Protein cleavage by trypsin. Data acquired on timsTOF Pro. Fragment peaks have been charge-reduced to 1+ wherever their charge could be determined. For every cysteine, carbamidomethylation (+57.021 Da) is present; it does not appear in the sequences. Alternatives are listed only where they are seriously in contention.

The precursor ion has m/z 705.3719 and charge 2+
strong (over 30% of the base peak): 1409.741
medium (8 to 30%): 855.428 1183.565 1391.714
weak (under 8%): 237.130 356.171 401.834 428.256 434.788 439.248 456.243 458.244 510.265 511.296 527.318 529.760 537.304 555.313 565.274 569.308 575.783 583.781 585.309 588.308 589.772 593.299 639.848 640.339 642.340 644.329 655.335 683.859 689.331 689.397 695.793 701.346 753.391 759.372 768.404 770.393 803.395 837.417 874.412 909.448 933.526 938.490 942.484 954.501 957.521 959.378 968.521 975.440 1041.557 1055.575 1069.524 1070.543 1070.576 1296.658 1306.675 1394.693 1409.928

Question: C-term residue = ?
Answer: Histidine, H.

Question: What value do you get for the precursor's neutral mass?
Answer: It is 1408.729 Da, since (m/z − 1.00728) × 2 gives that value.

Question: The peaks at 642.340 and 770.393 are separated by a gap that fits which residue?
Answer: Peak-to-peak difference 128.053; matches glutamine (Q), residue mass 128.059.

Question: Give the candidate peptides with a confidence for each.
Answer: ILNDVSQAK(hib)AQH (90%)

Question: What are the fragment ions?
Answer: 456.24 (b4) | 527.32 (a5) | 537.30 (b5-H2O) | 555.31 (b5) | 569.31 (y4) | 583.78 (y10-NH3++) | 640.34 (y5) | 642.34 (b6) | 753.39 (b7-NH3) | 768.40 (y6) | 770.39 (b7) | 837.42 (y7-H2O) | 855.43 (y7) | 954.50 (y8) | 1055.58 (b9) | 1069.52 (y9) | 1183.57 (y10) | 1296.66 (y11) | 1409.74 (prec)

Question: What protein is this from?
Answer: Peroxisomal carnitine O-octanoyltransferase (Crot, Q9DC50), residues 376 to 387.